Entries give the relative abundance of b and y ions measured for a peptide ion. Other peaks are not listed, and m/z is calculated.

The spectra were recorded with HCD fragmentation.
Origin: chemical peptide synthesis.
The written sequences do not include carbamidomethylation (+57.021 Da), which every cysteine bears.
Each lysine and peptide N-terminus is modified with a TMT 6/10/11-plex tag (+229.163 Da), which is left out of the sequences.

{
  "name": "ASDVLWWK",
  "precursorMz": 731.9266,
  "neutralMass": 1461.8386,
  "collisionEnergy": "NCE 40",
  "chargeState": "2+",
  "mzs": [503.266, 715.419, 602.335, 376.276, 562.355, 748.434, 901.498, 301.207, 861.518, 960.587, 388.239, 1087.577, 1162.646, 1075.614],
  "intensities": [9999, 6000, 5400, 5000, 4199, 2800, 2099, 1700, 1200, 900, 700, 400, 400, 300],
  "annotation": ["b(3)", "b(5)", "b(4)", "y(1)", "y(2)", "y(3)", "b(6)", "b(1)", "y(4)", "y(5)", "b(2)", "b(7)", "y(7)", "y(6)"]
}

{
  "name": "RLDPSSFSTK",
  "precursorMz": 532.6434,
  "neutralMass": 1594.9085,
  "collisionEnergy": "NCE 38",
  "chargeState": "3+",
  "mzs": [307.695, 564.355, 982.541, 376.276, 477.323, 614.382, 193.639, 443.248, 711.435, 798.467, 399.732, 516.787, 885.499],
  "intensities": [9999, 900, 900, 500, 500, 300, 200, 200, 200, 200, 100, 100, 100],
  "annotation": ["b(3)^2+", "y(3)", "y(7)", "y(1)", "y(2)", "b(3)", "b(1)^2+", "y(6)^2+", "b(4)", "b(5)", "y(5)^2+", "b(7)^2+", "b(6)"]
}

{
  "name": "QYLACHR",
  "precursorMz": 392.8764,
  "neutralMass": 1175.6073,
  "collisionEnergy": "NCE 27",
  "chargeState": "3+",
  "mzs": [521.292, 543.246, 358.229, 472.209, 634.376, 175.119, 312.178, 272.126, 236.608, 656.330, 705.413, 328.668, 156.593],
  "intensities": [9999, 8798, 5200, 4399, 2199, 1800, 1600, 1200, 1100, 800, 800, 400, 300],
  "annotation": ["b(2)", "y(4)", "b(1)", "y(3)", "b(3)", "y(1)", "y(2)", "y(4)^2+", "y(3)^2+", "y(5)", "b(4)", "y(5)^2+", "y(2)^2+"]
}

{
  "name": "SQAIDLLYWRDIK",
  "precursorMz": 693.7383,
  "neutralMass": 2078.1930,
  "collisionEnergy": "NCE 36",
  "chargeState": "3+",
  "mzs": [668.403, 744.409, 489.360, 376.276, 857.493, 795.927, 604.387, 970.577, 445.261, 516.298, 817.977, 317.202, 473.787, 882.006, 1133.640],
  "intensities": [9999, 6699, 2800, 2300, 2300, 1999, 1899, 1300, 1200, 1200, 1100, 700, 700, 600, 600],
  "annotation": ["y(8)^2+", "b(5)", "y(2)", "y(1)", "b(6)", "b(11)^2+", "y(3)", "b(7)", "b(2)", "b(3)", "y(11)^2+", "b(1)", "y(5)^2+", "y(12)^2+", "b(8)"]
}

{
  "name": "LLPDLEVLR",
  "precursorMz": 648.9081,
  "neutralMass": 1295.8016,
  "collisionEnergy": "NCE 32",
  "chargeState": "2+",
  "mzs": [629.398, 668.418, 841.478, 456.338, 343.254, 910.545, 175.119, 954.562, 1009.613, 387.271, 1122.697, 781.502, 288.203, 744.425, 516.314, 421.243, 553.391, 477.785],
  "intensities": [9999, 9799, 9701, 8798, 7001, 6498, 5800, 5400, 3200, 2900, 2800, 1500, 400, 400, 300, 200, 200, 100],
  "annotation": ["y(5)", "b(4)", "y(7)", "b(2)", "b(1)", "b(6)", "y(1)", "y(8)", "b(7)", "y(3)", "b(8)", "b(5)", "y(2)", "y(6)", "y(4)", "y(7)^2+", "b(3)", "y(8)^2+"]
}

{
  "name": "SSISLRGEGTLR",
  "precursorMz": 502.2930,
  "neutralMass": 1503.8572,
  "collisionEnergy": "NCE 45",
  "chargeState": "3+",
  "mzs": [175.119, 404.234, 451.264, 604.350, 517.318, 632.336, 446.272, 317.202, 558.814, 530.303, 288.203, 575.315, 717.434, 437.271, 609.338, 594.838, 665.880, 288.161, 389.251, 494.780, 394.722],
  "intensities": [9999, 4399, 3798, 3200, 2800, 2700, 1999, 1300, 800, 700, 500, 500, 500, 400, 400, 300, 300, 200, 200, 200, 100],
  "annotation": ["y(1)", "b(2)", "y(8)^2+", "b(4)", "b(3)", "y(6)", "y(4)", "b(1)", "b(9)^2+", "b(8)^2+", "y(2)", "y(5)", "b(5)", "b(6)^2+", "b(10)^2+", "y(11)^2+", "b(11)^2+", "y(5)^2+", "y(3)", "y(9)^2+", "y(7)^2+"]
}

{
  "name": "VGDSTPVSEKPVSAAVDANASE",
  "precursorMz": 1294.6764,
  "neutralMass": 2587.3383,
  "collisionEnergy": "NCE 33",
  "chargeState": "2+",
  "mzs": [501.287, 1049.575, 942.528, 689.367, 907.009, 1142.115, 871.490, 827.974, 992.062, 329.239, 588.319, 885.488, 1085.094, 1101.562, 1458.820, 1177.634, 1130.532, 386.260, 1221.150, 778.440, 972.520, 235.092, 1487.790, 1654.942, 1899.986, 1703.865, 306.130, 420.173],
  "intensities": [9999, 8100, 5600, 3798, 3501, 3100, 2800, 2700, 2700, 2600, 1999, 1899, 1600, 1600, 1600, 1500, 900, 800, 800, 700, 600, 400, 400, 400, 400, 300, 100, 100],
  "annotation": ["b(3)", "b(17)^2+", "b(15)^2+", "b(5)", "b(14)^2+", "b(19)^2+", "b(13)^2+", "b(12)^2+", "b(16)^2+", "b(1)", "b(4)", "b(7)", "b(18)^2+", "b(9)", "b(10)", "b(20)^2+", "y(12)", "b(2)", "b(21)^2+", "b(11)^2+", "b(8)", "y(2)", "y(13)", "b(12)", "y(17)", "y(15)", "y(3)", "y(4)"]
}

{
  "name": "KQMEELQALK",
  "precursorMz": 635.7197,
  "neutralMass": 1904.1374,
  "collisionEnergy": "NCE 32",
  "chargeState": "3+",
  "mzs": [552.810, 673.381, 609.352, 560.397, 708.900, 376.276, 489.360, 688.456, 488.289, 801.540, 765.442, 358.247, 423.767, 930.582, 1104.612, 294.218, 1059.625, 1217.696, 975.570, 1190.665, 1318.724],
  "intensities": [9999, 9999, 7309, 6537, 5771, 4614, 4614, 4231, 3462, 2307, 1922, 1538, 1538, 1538, 1153, 769, 769, 769, 384, 384, 384],
  "annotation": ["b(5)^2+", "b(7)^2+", "b(6)^2+", "y(3)", "b(8)^2+", "y(1)", "y(2)", "y(4)", "b(4)^2+", "y(5)", "b(9)^2+", "b(2)^2+", "b(3)^2+", "y(6)", "b(5)", "b(1)^2+", "y(7)", "b(6)", "b(4)", "y(8)", "y(9)"]
}

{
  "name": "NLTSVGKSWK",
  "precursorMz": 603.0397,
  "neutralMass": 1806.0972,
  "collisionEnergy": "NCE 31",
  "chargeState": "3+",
  "mzs": [675.911, 732.453, 532.337, 344.213, 625.387, 376.276, 457.297, 579.866, 649.387, 558.345, 623.382, 581.871, 562.355, 716.422, 744.445, 645.377, 503.826, 1063.666, 1006.645],
  "intensities": [9999, 7402, 5800, 5698, 5200, 4499, 3601, 3601, 3601, 3000, 2800, 2600, 2500, 2500, 2400, 1800, 1100, 1100, 800],
  "annotation": ["y(8)^2+", "y(9)^2+", "y(5)^2+", "b(1)", "y(7)^2+", "y(1)", "b(2)", "b(7)^2+", "y(3)", "b(3)", "b(8)^2+", "y(6)^2+", "y(2)", "b(9)^2+", "b(5)", "b(4)", "y(4)^2+", "y(5)", "y(4)"]
}

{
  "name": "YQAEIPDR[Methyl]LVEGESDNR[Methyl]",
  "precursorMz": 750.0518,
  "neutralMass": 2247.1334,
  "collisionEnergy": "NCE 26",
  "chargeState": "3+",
  "mzs": [303.178, 973.489, 764.392, 601.810, 721.372, 1046.536, 779.427, 834.456, 691.301, 872.459, 928.461, 393.234, 820.343, 864.432, 189.135, 505.237, 608.830, 1030.510, 521.292, 714.906, 592.329],
  "intensities": [9999, 9799, 3100, 2199, 1899, 1500, 1100, 800, 700, 700, 700, 500, 500, 500, 400, 400, 400, 400, 300, 300, 200],
  "annotation": ["y(2)", "b(15)^2+", "y(13)^2+", "y(10)^2+", "b(4)", "b(7)", "b(11)^2+", "b(5)", "y(6)", "b(13)^2+", "y(16)^2+", "b(1)", "y(7)", "y(15)^2+", "y(1)", "y(4)", "b(8)^2+", "b(16)^2+", "b(2)", "b(10)^2+", "b(3)"]
}